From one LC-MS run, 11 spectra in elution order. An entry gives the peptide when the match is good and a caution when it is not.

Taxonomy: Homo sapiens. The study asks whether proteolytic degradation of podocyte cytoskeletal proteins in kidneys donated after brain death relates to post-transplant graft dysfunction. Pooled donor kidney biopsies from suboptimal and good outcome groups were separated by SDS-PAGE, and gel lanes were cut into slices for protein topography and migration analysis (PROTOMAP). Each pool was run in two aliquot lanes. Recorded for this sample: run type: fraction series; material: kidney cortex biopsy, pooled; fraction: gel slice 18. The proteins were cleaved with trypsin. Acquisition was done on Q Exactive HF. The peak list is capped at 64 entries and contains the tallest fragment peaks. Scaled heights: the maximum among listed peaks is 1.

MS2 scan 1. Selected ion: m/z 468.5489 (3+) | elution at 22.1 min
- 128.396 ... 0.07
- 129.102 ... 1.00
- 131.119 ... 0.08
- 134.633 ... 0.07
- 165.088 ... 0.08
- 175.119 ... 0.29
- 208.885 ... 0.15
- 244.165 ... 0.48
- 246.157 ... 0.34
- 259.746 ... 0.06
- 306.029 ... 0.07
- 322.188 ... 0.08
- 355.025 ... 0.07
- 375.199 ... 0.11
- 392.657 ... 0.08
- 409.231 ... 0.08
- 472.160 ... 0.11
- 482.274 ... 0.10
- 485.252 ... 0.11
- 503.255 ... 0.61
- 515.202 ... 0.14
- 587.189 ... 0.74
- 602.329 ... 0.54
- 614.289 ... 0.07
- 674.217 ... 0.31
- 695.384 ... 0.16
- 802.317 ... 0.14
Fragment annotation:
y1 +R	175.119
y2 +A	246.157
y3 +E	375.199
y4 +Q	503.255
y5 +V	602.329
y7++ +SK	409.231
b4	472.160
b5 +D	587.189
b6 +S	674.217
b7 +K	802.317
y4-H2O	485.252
b7-H2O++	392.657
Rank 1: C[Pyro-carbamidomethyl]RGDDSKVQEAR 0.70
Observed mass: 1402.625 Da

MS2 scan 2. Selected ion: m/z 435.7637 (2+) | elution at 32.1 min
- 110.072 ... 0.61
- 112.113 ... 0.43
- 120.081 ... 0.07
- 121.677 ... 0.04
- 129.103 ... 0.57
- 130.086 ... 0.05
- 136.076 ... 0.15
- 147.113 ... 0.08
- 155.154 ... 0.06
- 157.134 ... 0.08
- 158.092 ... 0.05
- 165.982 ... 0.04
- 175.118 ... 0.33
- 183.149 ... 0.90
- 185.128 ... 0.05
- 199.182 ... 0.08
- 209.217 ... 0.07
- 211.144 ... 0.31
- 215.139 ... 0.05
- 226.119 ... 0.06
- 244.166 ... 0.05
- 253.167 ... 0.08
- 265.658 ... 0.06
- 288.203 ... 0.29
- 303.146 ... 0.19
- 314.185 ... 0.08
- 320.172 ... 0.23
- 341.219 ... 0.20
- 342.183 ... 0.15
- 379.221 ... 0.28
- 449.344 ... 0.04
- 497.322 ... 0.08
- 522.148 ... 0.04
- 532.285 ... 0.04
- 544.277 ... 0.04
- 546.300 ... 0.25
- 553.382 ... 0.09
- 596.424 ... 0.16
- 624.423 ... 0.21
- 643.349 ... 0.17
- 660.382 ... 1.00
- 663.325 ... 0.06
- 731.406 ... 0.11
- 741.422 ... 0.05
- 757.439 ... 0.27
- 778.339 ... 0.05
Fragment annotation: no ion series assigned
Rank 1: unknown
Observed mass: 869.513 Da

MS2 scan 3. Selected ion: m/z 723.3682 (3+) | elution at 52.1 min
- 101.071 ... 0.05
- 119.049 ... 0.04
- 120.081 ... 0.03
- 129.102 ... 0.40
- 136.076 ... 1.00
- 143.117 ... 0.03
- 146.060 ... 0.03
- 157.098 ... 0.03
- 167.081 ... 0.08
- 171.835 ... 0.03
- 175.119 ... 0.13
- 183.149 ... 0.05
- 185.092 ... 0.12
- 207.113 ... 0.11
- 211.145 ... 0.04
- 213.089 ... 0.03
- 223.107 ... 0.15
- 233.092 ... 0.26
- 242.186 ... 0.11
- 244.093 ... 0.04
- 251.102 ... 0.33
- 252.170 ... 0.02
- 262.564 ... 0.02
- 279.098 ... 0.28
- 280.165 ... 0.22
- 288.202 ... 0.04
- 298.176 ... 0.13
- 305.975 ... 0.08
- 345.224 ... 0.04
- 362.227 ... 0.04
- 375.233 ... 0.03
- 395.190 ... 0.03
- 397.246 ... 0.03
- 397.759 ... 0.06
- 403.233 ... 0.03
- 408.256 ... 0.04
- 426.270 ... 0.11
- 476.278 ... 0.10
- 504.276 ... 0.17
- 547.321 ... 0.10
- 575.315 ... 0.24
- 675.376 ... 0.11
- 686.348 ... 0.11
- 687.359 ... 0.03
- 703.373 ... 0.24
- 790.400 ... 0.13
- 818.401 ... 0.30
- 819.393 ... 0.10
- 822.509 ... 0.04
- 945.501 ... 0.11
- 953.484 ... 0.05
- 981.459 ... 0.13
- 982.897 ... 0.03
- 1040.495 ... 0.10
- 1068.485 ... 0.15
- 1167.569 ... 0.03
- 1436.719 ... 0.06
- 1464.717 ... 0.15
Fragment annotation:
y1 +R	175.119
y2 +L	288.202
y3 +S	375.233
y4 +T[Formyl]	504.276
y5 +A	575.315
y6 +Q	703.373
y7 +D	818.401
y8 +Y	981.459
y9 +S	1068.485
y10 +V	1167.569
y13 +PLS	1464.717
y17++	945.501
b2 +YD	279.098
b6-H2O	686.348
a2	251.102
int(PS-CO)	157.098
int(PS-H2O)	167.081
int(PL-CO)	183.149
int(PS)	185.092
int(PL)	211.145
int(LK)	242.186
int(DQ)	244.093
int(PSL-H2O)	280.165
int(PSL)	298.176
int(PLSV)	397.246
int(PSLK)	426.270
Q immonium	101.071
Y immonium	136.076
Rank 1: YDPSLKPLSVSYDQAT[Formyl]SLR 0.55; YDPSLKPLSVSYDQATS[Formyl]LR 0.35
Localization is not certain.
Observed mass: 2167.083 Da

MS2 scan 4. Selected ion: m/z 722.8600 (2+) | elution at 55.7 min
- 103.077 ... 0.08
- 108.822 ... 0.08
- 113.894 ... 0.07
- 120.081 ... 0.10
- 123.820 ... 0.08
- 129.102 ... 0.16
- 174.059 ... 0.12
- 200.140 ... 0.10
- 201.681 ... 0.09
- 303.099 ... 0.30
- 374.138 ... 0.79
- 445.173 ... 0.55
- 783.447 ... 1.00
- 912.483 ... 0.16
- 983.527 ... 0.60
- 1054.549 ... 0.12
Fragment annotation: no ion series assigned
Rank 1: none found
Observed mass: 1443.705 Da

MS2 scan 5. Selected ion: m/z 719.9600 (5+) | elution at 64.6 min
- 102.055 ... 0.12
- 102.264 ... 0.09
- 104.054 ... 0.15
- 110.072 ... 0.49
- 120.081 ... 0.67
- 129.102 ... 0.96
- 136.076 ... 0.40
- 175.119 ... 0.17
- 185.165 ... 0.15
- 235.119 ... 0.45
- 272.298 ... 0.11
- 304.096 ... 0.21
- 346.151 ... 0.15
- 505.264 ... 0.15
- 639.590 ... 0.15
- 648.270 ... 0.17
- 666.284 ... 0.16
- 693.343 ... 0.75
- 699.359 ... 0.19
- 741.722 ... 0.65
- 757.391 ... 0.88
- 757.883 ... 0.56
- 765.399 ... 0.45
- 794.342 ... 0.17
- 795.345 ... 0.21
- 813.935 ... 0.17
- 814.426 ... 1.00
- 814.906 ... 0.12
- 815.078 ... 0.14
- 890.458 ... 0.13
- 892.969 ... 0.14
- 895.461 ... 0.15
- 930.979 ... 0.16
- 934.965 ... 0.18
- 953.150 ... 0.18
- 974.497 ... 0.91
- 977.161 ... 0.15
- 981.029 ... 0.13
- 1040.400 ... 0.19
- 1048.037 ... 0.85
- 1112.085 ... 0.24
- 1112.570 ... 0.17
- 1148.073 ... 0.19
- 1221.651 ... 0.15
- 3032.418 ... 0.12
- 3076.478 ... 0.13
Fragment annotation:
y1 +R	175.119
y12++	693.343
y13++ +K	757.391
y13+++	505.264
y14++ +I	813.935
y15++ +Y	895.461
y16++ +A	930.979
y17++ +S	974.497
y18++ +F	1048.037
y19++ +K	1112.085
y19+++	741.722
y20+++ +A	765.399
y21+++ +F	814.426
y23+++ +DI	890.458
y25+++ +GM	953.150
b2 +HP	235.119
b6	666.284
b8 +AG	794.342
b10 +MD	1040.400
b3-H2O	346.151
b6-H2O	648.270
int(GMD)	304.096
E immonium	102.055
M immonium	104.054
H immonium	110.072
F immonium	120.081
Y immonium	136.076
b8 isotope	795.345
Rank 1: HPESNTAGMDIFAKFSAYIKNSRPEANEALER at M+2 0.99
Modified residues: none
Observed mass: 3594.764 Da (M+2 peak)

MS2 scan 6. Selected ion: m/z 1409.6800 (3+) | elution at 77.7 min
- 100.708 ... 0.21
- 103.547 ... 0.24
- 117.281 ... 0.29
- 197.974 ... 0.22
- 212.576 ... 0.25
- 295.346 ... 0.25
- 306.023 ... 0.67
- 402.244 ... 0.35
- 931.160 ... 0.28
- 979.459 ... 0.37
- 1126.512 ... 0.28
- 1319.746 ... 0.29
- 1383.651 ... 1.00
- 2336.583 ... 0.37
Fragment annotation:
y3 +VQR	402.244
y8	979.459
y9 +F	1126.512
y12 +GSL	1383.651
Rank 1: TLMM[Oxidation]FVTVSGSPTEKETEEITSLWQGSLFNANYDVQR at M+2 0.30; TLM[Oxidation]MFVTVSGSPTEKETEEITSLWQGSLFNANYDVQR at M+2 0.25; TLMMFVTVSGSPTEKETEEITSLW[Oxidation]QGSLFNANYDVQR at M+2 0.05
Localization is not certain.
Observed mass: 4226.018 Da (M+2 peak)

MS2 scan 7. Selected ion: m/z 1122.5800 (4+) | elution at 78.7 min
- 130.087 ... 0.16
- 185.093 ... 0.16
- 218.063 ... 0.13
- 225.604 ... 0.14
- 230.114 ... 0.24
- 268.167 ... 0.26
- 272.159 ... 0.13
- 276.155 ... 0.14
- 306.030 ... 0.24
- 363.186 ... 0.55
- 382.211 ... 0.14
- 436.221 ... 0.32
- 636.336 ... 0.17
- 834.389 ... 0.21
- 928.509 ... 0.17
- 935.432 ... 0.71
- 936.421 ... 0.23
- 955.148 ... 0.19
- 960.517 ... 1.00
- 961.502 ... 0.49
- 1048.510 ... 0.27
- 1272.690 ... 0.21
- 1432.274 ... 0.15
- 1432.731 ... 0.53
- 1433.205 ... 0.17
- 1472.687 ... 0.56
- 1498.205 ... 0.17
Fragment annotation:
y2 +EK	276.155
y3 +S	363.186
y7	834.389
y8 +T	935.432
y9 +L	1048.510
b3 +LGT	272.159
y1-NH3	130.087
b4-H2O	382.211
b25-NH3++	1432.731
Rank 1: LGTQPYFFNKQPTELDALVFGHLYTILTTQLTNDELSEK at M+2 0.45; LGTQPYFFN[Deamidated]KQPTELDALVFGHLYTILTTQLTNDELSEK at M+1 0.10
Either deamidation, or the instrument picked a heavier isotope.
Observed mass: 4486.291 Da (M+2 peak)

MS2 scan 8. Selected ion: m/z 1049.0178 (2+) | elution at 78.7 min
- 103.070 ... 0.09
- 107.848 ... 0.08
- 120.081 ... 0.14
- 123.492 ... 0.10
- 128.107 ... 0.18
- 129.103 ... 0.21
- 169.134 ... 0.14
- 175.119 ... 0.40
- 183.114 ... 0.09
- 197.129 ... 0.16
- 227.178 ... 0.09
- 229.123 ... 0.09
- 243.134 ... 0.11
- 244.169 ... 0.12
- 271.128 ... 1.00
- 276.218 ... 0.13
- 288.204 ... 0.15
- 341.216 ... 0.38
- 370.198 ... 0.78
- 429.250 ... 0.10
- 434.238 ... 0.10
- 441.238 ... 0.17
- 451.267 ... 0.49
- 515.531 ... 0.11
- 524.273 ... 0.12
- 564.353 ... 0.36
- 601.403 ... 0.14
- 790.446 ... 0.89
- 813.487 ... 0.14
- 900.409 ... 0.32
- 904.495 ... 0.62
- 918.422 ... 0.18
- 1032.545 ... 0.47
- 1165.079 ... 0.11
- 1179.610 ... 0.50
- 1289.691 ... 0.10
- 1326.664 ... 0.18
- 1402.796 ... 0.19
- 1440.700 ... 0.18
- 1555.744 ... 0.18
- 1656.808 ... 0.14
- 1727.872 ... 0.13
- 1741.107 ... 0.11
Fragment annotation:
y1 +R	175.119
y2 +I	288.204
y3 +Y	451.267
y4 +L	564.353
y6 +PE	790.446
y7 +N	904.495
y8 +Q	1032.545
y9 +F	1179.610
y10 +F	1326.664
y11 +N	1440.700
y12 +D	1555.744
y13 +T	1656.808
y14 +A	1727.872
b2 +[Acetyl]-LD	271.128
b3 +V	370.198
b4 +A	441.238
b8	918.422
y3-NH3	434.238
b5-H2O	524.273
b8-H2O	900.409
a1	128.107
a2	243.134
F immonium	120.081
Rank 1: [Acetyl]-LDVATDNFFQNPELYIR 0.85
Modified residues: acetylation on the N-terminus
Observed mass: 2096.021 Da

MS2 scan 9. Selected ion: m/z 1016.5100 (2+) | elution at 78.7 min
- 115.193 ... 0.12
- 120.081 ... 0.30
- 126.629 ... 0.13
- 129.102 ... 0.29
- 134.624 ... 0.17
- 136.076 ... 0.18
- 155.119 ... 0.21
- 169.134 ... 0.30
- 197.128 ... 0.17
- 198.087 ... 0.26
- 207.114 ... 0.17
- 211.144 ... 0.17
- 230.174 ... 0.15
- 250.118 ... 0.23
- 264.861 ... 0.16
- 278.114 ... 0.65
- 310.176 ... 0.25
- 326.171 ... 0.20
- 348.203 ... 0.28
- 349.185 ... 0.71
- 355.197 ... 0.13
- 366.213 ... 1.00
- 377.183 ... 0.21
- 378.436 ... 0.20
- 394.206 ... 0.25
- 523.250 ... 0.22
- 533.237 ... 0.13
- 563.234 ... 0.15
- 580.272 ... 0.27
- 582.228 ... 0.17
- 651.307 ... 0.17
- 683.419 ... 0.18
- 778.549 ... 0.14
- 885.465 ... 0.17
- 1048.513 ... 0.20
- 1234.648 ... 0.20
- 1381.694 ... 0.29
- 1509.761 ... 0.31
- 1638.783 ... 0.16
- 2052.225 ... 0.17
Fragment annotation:
y2 +YK	310.176
y5 +FLL	683.419
y7 +SD	885.465
y10 +SVY	1234.648
y11 +F	1381.694
y13 +GA	1509.761
y14 +E	1638.783
b2 +[Delta:H(2)C(2)]-NG	198.087
b4 +PV	394.206
b5 +E	523.250
b6 +G	580.272
b7 +A	651.307
y1-H2O	129.102
b3-NH3	278.114
b4-NH3	377.183
a4	366.213
int(PV-CO)	169.134
int(PV)	197.128
int(PVE)	326.171
F immonium	120.081
Y immonium	136.076
Rank 1: [Delta:H(2)C(2)]-NGPVEGAFSVYSDFLLYK 0.85
Modified residues: an acetaldehyde adduct on the N-terminus
Observed mass: 2031.005 Da

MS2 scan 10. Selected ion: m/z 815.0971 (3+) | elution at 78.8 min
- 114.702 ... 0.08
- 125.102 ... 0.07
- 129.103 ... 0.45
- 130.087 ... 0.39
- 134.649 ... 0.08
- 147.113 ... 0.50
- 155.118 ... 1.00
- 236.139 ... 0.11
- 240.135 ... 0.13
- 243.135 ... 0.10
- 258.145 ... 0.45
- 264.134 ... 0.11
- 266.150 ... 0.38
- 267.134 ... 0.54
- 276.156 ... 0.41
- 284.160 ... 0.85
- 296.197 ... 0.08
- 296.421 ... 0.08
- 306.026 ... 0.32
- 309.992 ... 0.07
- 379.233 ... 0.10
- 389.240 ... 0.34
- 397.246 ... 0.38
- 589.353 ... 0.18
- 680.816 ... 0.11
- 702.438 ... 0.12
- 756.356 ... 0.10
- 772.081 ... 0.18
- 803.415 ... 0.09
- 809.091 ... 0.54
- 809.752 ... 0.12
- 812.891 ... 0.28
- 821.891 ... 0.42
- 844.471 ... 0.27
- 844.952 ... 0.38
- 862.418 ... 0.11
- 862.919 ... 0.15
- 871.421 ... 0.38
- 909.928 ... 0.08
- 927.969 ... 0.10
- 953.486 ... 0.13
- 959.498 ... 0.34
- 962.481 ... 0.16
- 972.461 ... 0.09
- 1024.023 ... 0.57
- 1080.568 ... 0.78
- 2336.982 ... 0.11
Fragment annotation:
y1 +K	147.113
y2 +E	276.156
y3 +L	389.240
y5 +SL	589.353
y6 +L	702.438
y16++	959.498
y17++ +E	1024.023
y18++ +I	1080.568
b2 +[Delta:H(2)C(2)]-EK	284.160
b3 +I	397.246
b13++	821.891
b14++ +V	871.421
b15++ +L	927.969
y1-H2O	129.103
y1-NH3	130.087
y2-H2O	258.145
b2-H2O	266.150
b2-NH3	267.134
b3-H2O	379.233
b13-H2O++	812.891
b14-H2O++	862.418
b14-NH3++	862.919
b16-H2O++	962.481
precursor-H2O+++	809.091
int(IE)	243.135
Rank 1: [Delta:H(2)C(2)]-EKIETELRDIC[Carbamidomethyl]NDVLSLLEK 0.90
Modified residues: an acetaldehyde adduct on the N-terminus and carbamidomethylation on C11
Observed mass: 2442.269 Da

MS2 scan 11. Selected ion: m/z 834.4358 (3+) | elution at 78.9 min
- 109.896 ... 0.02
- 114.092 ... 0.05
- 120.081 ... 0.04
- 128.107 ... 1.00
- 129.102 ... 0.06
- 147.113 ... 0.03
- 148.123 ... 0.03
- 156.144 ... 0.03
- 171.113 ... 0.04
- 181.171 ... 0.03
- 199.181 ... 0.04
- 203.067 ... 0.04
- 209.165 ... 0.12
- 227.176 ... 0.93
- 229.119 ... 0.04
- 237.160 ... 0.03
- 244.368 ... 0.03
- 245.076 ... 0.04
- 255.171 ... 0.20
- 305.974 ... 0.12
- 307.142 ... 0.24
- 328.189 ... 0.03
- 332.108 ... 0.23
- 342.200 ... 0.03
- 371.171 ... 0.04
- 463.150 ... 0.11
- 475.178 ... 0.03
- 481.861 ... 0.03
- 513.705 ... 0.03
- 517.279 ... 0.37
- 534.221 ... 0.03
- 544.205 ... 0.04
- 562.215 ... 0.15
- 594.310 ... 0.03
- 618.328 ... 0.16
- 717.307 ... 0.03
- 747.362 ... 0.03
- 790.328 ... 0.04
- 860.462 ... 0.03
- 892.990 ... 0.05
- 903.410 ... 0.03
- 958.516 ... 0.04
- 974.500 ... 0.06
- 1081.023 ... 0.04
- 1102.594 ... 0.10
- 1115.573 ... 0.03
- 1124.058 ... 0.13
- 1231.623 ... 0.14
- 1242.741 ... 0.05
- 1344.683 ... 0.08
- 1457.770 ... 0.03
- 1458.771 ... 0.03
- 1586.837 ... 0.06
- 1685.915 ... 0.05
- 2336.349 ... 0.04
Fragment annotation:
y1 +K	147.113
y2 +C[Carbamidomethyl]	307.142
y4 +PL	517.279
y5 +T	618.328
y6 +E	747.362
y7 +L	860.462
y8 +N	974.500
y9 +K	1102.594
y10 +E	1231.623
y13 +ELI	1586.837
y14 +V	1685.915
y15++ +V	892.990
y16++ +M	958.516
y19++ +SDE	1124.058
b2 +[Acetyl]-LV	255.171
b3 +S	342.200
b6 +DEM	717.307
y1-H2O	129.102
y19-NH3++	1115.573
b2-H2O	237.160
a1	128.107
a2	227.176
int(SD)	203.067
int(VE)	229.119
int(DE)	245.076
int(VVE)	328.189
int(SDE)	332.108
int(SDEM)	463.150
Rank 1: [Acetyl]-LVSDEMVVELIEKNLETPLC[Carbamidomethyl]K 0.70
Observed mass: 2500.286 Da